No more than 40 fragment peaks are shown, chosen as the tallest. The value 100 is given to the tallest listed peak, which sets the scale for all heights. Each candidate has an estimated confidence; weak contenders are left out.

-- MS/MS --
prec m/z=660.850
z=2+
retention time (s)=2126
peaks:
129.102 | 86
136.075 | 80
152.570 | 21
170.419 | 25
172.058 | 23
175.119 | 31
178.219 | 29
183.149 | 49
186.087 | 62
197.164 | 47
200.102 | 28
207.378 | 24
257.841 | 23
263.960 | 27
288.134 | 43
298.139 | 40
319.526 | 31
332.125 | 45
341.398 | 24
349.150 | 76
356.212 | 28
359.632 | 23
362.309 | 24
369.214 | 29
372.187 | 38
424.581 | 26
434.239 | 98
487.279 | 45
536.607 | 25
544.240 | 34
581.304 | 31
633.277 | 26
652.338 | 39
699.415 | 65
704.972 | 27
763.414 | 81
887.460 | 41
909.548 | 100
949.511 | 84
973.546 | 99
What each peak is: 434.239 y3, 581.304 y4, 949.511 y8, 372.187 b3, 887.460 b8, 129.102 y1-H2O, 652.338 p-NH3²⁺
Candidate sequences:
1. KQDPSALFPW[Trp->Kynurenin]K - 0.30

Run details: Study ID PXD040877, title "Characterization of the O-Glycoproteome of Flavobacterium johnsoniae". In terms of species, the sample is from Flavobacterium johnsoniae UW101. Sample details: strain: UW101; extract: SDS-PAGE gel bands, trypsin digest. Digest: trypsin. Acquired on Orbitrap Fusion Lumos.